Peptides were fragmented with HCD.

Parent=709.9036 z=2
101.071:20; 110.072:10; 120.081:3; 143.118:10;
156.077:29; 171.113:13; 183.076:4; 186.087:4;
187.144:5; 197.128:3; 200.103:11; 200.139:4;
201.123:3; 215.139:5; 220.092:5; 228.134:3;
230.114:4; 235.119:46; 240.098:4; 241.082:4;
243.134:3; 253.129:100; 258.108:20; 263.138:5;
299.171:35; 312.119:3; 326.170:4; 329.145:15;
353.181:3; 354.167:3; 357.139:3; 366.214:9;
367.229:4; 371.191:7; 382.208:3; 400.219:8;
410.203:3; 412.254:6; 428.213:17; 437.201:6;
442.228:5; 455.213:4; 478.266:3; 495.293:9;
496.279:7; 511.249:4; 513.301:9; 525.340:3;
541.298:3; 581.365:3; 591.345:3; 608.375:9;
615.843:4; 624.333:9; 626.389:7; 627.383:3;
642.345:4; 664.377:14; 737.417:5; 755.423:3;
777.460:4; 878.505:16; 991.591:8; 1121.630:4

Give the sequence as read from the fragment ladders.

Precursor: m/z 709.9036; charge: 2+; neutral mass: 1417.793 Da.

y series, reading in from the C-terminus, initial value water plus a proton (19.018):
y1 156.077: +137.059 = H
y2 253.129: +97.052 = P
y3 366.214: +113.085 = L/I
y ion 664.377: +298.163 = a gap (residues unknown)
y ion 777.460: +113.083 = L/I
y ion 878.505: +101.045 = T
y ion 991.591: +113.086 = L/I
What remains between the final y ion and the whole peptide (MH+)? 427.21 = a gap (residues unknown)

Take a proton (1.007) as the start and read the b series from the N-terminus:
b2 171.113: +170.106 = a gap consistent with A + V, or G + L/I
b3 299.171: +128.058 = Q
b4 428.213: +129.042 = E
b5 541.298: +113.085 = L/I
b6 642.345: +101.047 = T
b7 755.423: +113.078 = L/I

Reading, N- to C-terminus: [gap 170.106]QELTL[gap 298.163]LPH (unresolved stretches are given as masses). L stands for leucine or isoleucine, which have the same mass.

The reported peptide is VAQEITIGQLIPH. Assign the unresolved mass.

Gap 170.106 -> VA (170.106)
Gap 298.163 -> GQL (298.164)
Its calculated mass is 1417.793 Da, and the precursor gives 1417.793.

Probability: 99%
Annotated peaks: 253.13 -> y2, 235.12 -> y2-H2O, 299.17 -> b3, 156.08 -> y1, 101.07 -> Imm-Q, 258.11 -> internal-QE, 428.21 -> b4, 878.51 -> y8, 329.15 -> internal-AQE, 664.38 -> y6, 171.11 -> b2, 200.10 -> internal-AQ, 110.07 -> Imm-H, 143.12 -> a2, 624.33 -> b6-H2O, 513.30 -> a5, 366.21 -> y3, 400.22 -> a4, 991.59 -> y9, 371.19 -> internal-QEI, 412.25 -> internal-IGQL, 442.23 -> internal-AQEI, 737.42 -> b7-H2O, 215.14 -> internal-IT, 187.14 -> internal-IT-CO, 230.11 -> internal-QE-CO, 777.46 -> y7, 642.35 -> b6, 240.10 -> internal-QE-H2O, 615.84 -> y11-H2O^2+, 186.09 -> internal-GQ, 197.13 -> internal-IT-H2O, 541.30 -> b5, 410.20 -> b4-H2O, 243.13 -> internal-EI, 755.42 -> b7, 353.18 -> internal-QEI-H2O